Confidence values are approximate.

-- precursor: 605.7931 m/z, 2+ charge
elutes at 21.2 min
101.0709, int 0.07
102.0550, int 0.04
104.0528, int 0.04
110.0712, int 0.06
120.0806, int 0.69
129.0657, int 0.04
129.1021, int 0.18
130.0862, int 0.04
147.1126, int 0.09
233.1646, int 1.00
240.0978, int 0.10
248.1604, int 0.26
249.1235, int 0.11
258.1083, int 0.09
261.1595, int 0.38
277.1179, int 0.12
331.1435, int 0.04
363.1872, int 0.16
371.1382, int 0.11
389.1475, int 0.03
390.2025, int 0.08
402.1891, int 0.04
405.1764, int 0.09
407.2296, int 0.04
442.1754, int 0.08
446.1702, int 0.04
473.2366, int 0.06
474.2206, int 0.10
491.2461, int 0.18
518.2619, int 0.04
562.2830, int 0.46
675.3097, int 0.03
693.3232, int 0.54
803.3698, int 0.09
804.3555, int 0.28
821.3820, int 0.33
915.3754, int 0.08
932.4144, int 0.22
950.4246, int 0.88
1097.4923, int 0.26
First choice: LFEQMAQDTK
Confidence: 0.99
Elemental formula: C52H83N13O18S | Monoisotopic mass: 1209.5700 Da | Mass error: +1.4 ppm | Backbone bonds with an ion: 9 of 9 | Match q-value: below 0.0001 | From protein: UDP-N-acetylmuramoyl-L-alanyl-D-glutamate--2,6-diaminopimelate ligase (murE, B2UPL3) | Organism: Akkermansia muciniphila
Labelled peaks:
101.0709, int 0.07 <immonium Q>
102.0550, int 0.04 <immonium E>
104.0528, int 0.04 <immonium M>
110.0712, int 0.06 <none>
120.0806, int 0.69 <immonium F>
129.0657, int 0.04 <none>
129.1021, int 0.18 <y1-H2O>
130.0862, int 0.04 <y1-NH3>
147.1126, int 0.09 <y1>
233.1646, int 1.00 <a2>
240.0978, int 0.10 <internal EQ-H2O>
248.1604, int 0.26 <y2>
249.1235, int 0.11 <internal FE-CO>
258.1083, int 0.09 <internal EQ>
261.1595, int 0.38 <b2>
277.1179, int 0.12 <internal FE>
331.1435, int 0.04 <internal QMA>
363.1872, int 0.16 <y3>
371.1382, int 0.11 <internal EQM-H2O>
389.1475, int 0.03 <internal EQM>
390.2025, int 0.08 <b3>
402.1891, int 0.04 <y7-H2O²⁺>
405.1764, int 0.09 <internal FEQ>
407.2296, int 0.04 <none>
442.1754, int 0.08 <none>
446.1702, int 0.04 <internal MAQD>
473.2366, int 0.06 <y4-H2O>
474.2206, int 0.10 <y4-NH3>
491.2461, int 0.18 <y4>
518.2619, int 0.04 <b4>
562.2830, int 0.46 <y5>
675.3097, int 0.03 <y6-H2O>
693.3232, int 0.54 <y6>
803.3698, int 0.09 <y7-H2O>
804.3555, int 0.28 <y7-NH3>
821.3820, int 0.33 <y7>
915.3754, int 0.08 <none>
932.4144, int 0.22 <y8-H2O>
950.4246, int 0.88 <y8>
1097.4923, int 0.26 <y9>

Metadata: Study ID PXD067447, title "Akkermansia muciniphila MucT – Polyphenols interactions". The sample is from Akkermansia muciniphila ATCC BAA-835. Sample conditions: strain: MucT (ATCC BAA-835); material: cells; medium: basal medium; treatment: vehicle control; time: 21 h. Proteolysis was carried out with trypsin. Peptides were fragmented with HCD and the spectra were recorded on Orbitrap Exploris 480.